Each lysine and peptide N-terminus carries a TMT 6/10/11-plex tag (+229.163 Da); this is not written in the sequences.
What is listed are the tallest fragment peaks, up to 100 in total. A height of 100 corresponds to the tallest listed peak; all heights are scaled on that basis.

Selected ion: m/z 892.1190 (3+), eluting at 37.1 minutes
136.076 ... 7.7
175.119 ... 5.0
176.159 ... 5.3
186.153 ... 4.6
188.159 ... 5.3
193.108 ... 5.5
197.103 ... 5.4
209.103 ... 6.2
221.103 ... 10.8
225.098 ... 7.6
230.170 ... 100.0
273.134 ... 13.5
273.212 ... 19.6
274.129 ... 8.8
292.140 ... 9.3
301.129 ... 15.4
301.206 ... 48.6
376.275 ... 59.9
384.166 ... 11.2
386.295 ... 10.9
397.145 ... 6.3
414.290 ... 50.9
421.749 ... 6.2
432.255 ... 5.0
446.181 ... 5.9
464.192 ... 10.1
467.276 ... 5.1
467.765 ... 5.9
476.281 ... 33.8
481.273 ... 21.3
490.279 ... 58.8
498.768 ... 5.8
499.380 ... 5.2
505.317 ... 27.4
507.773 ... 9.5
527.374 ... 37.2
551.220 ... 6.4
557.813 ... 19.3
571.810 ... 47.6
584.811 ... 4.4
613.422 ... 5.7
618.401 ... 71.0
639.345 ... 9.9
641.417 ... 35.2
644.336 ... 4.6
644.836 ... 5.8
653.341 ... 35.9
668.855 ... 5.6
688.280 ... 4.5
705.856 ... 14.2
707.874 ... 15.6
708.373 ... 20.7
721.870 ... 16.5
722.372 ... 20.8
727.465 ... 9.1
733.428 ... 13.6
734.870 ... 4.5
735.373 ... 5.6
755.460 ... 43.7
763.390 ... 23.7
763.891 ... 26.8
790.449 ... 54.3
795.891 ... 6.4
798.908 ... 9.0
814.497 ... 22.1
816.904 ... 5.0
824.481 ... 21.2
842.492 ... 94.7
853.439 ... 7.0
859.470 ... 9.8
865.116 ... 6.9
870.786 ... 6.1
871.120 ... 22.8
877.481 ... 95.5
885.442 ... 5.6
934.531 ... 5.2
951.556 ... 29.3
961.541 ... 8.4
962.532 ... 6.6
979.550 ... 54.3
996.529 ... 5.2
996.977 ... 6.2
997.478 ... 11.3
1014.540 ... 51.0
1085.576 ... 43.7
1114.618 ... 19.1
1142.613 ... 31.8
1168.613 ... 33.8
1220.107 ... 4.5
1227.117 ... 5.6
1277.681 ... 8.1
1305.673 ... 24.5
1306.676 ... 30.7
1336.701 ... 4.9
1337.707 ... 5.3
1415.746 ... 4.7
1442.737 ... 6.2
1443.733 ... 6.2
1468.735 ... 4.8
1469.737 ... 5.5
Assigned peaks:
136.076 → imm Y
197.103 → internal SH-CO
209.103 → internal AH
225.098 → internal SH
230.170 → intact tag
273.134 → internal HY-CO
273.212 → a1+
301.129 → internal HY
301.206 → b1+
376.275 → y1+
386.295 → a2+
397.145 → internal HSGD
414.290 → b2+
464.192 → internal HYY
481.273 → b7-H2O++
490.279 → b7++
498.768 → y7-H2O++
499.380 → a3+
505.317 → y2+
507.773 → y7++
527.374 → b3+
551.220 → internal SHYY
571.810 → b8++
613.422 → a4+
618.401 → y3+
641.417 → b4+
644.336 → b9-H2O++
644.836 → b9-H2O++ iso1
653.341 → b9++
721.870 → b10++
722.372 → b10++ iso1
727.465 → a5+
733.428 → y4+
755.460 → b5+
790.449 → y5+
814.497 → a6+
824.481 → b6-H2O+
842.492 → b6+
859.470 → y6-H2O+
870.786 → precursor-CH4SO+++
877.481 → y6+
951.556 → a7+
961.541 → b7-H2O+
962.532 → b7-NH3+
979.550 → b7+
996.529 → y7-H2O+
1014.540 → y7+
1085.576 → y8+
1114.618 → a8+
1142.613 → b8+
1168.613 → y9-CH4SO+
1277.681 → a9+
1305.673 → b9+
1306.676 → b9+ iso1
1442.737 → b10+
1443.733 → b10+ iso1
1468.735 → y11-CH4SO+
1469.737 → y11-CH4SO+ iso1
Sequences that fit:
  ALLNNSHYYHM(+15.99)AHSGDLEK 99%
Modifications: oxidation on M11; Molecular formula: C112[13C]8H182N30[15N]2O35S; Share of listed intensity explained: 79%; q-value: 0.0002; Source protein: Dihydrolipoyl dehydrogenase (Dld, Q9VVL7); Location: 86-104; Protein's organism: Drosophila melanogaster; Observed mass: 2673.335 Da

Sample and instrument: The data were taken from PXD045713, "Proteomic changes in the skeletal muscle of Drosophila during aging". This sample is of Drosophila melanogaster origin. Sample details: run type: fraction series; strain: w1118; material: thorax (skeletal muscle), male; mixed conditions: age 1 week and 8 weeks; fraction: 2. The protein sample was treated with trypsin for digestion. Tandem mass spectra were obtained on Orbitrap Fusion by means of HCD fragmentation.